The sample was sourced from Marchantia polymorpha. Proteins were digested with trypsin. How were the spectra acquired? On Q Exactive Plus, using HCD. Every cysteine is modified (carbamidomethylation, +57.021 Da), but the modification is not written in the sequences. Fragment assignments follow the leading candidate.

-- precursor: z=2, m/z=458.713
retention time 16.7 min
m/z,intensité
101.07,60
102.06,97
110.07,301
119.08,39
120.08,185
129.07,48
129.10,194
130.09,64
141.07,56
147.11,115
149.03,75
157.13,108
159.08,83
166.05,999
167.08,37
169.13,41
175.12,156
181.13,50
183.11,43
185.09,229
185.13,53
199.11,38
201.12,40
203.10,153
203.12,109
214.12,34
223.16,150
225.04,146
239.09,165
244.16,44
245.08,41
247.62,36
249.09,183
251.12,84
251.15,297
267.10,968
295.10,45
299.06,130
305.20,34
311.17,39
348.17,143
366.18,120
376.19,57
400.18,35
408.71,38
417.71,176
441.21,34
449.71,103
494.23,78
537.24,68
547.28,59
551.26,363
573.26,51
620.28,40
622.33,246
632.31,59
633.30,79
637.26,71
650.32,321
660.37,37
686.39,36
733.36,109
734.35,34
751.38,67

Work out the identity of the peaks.
166.05  y1
267.10  y2
251.15  b2
366.18  b3
494.23  b4
247.62  b4 2+
551.26  b5
650.32  b6
751.38  b7
376.19  b7 2+
102.06  y1-CH4SO
203.10  y2-CH4SO
249.09  y2-H2O
348.17  b3-H2O
632.31  b6-H2O
633.30  b6-NH3
733.36  b7-H2O
734.35  b7-NH3
223.16  a2
622.33  a6
449.71  precursor-H2O 2+
183.11  VT-H2O internal
201.12  VT internal
101.07  Imm-Q
110.07  Imm-H

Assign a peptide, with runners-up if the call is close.
HLDQGVTM[+15.9949]
Posterior probability: 99%
Other contenders: nothing close

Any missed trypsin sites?
Zero.

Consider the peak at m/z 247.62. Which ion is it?
Ion b4 2+ is the peak at m/z 247.62: the first 4 residues (HLDQ), charge 2+.

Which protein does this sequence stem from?
methylmalonate-semialdehyde dehydrogenase (CoA acylating) (AXG93_4625s1120, A0A176VVT7), residues 680 to 687; it is shared, with other genes numbering 1.

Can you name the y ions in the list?
y1 and y2.